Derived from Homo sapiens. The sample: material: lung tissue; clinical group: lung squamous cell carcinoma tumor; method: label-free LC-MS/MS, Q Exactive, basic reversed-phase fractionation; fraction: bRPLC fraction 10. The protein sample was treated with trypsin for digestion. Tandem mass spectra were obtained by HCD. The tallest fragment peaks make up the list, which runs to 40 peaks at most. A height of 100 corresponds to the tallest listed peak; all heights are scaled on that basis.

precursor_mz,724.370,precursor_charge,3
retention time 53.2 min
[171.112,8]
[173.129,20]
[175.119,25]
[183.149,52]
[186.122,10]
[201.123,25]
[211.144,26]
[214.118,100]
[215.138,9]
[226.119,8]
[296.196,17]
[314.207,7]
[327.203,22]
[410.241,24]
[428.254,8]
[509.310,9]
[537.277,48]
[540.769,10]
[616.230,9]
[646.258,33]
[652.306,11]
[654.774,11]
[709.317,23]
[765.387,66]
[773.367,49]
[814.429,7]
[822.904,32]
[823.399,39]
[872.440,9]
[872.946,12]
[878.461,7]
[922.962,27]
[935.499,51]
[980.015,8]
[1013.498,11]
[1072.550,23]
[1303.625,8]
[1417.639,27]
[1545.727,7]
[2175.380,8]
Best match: [Carbamyl]-AVLTVVKDDDHGILDQFSR
Probability: 90%
Intensity explained: 79%
Organism: Homo sapiens
Peak annotations:
* 175.119 = y(1)
* 537.277 = y(4)
* 652.306 = y(5)
* 765.387 = y(6)
* 878.461 = y(7)
* 935.499 = y(8)
* 1072.550 = y(9)
* 1417.639 = y(12)
* 709.317 = y(12) 2+
* 1545.727 = y(13)
* 773.367 = y(13) 2+
* 822.904 = y(14) 2+
* 872.440 = y(15) 2+
* 922.962 = y(16) 2+
* 214.118 = b(2)
* 327.203 = b(3)
* 428.254 = b(4)
* 410.241 = b(4)-H2O
* 509.310 = b(5)-H2O
* 872.946 = b(16)-H2O 2+
* 186.122 = a(2)
* 171.112 = internal-GI
* 173.129 = internal-TV-CO
* 201.123 = internal-TV
* 215.138 = internal-LT
* 296.196 = internal-VLT-H2O
* 314.207 = internal-VLT
* 823.399 = y(14) 2+ isotope